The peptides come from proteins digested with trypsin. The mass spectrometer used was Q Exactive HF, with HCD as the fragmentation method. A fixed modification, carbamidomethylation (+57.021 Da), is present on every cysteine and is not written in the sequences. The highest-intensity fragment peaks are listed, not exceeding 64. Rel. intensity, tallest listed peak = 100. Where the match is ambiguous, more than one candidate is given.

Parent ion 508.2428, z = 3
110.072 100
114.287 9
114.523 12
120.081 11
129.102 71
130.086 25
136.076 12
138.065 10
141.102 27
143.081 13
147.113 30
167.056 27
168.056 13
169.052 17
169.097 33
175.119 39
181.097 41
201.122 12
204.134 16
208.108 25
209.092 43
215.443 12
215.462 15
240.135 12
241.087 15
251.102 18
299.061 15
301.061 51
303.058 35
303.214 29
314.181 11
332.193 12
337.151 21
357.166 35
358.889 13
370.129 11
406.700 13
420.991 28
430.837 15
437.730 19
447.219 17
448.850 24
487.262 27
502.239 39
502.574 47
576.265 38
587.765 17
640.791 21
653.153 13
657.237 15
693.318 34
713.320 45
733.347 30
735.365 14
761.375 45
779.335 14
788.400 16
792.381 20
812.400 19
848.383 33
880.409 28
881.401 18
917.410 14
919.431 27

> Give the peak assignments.
110.072 is imm(H), 129.102 is y1-H2O, 130.086 is y1-NH3, 147.113 is y1, 204.134 is y2, 208.108 is b2-H2O, 209.092 is b2-NH3, 314.181 is y3-H2O, 332.193 is y3, 337.151 is b3-NH3, 357.166 is y6²⁺, 406.700 is y7²⁺, 447.219 is y4, 502.239 is parent-H2O³⁺, 502.574 is parent-NH3³⁺, 576.265 is y5, 640.791 is y11-NH3²⁺, 693.318 is b6-H2O, 713.320 is y6, 792.381 is b7-H2O, 812.400 is y7

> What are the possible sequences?
- QPQEEVVHEDQGK 99%

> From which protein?
LIM domain only protein 7 (LMO7, Q8WWI1), residues 1324 to 1336.

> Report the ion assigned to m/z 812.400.
The peak at m/z 812.400 comes from y7, that is, the last 7 residues (VHEDQGK), charge 1+.

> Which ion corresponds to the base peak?
m/z: 110.072 | Ion: imm(H) | Description: the immonium ion of histidine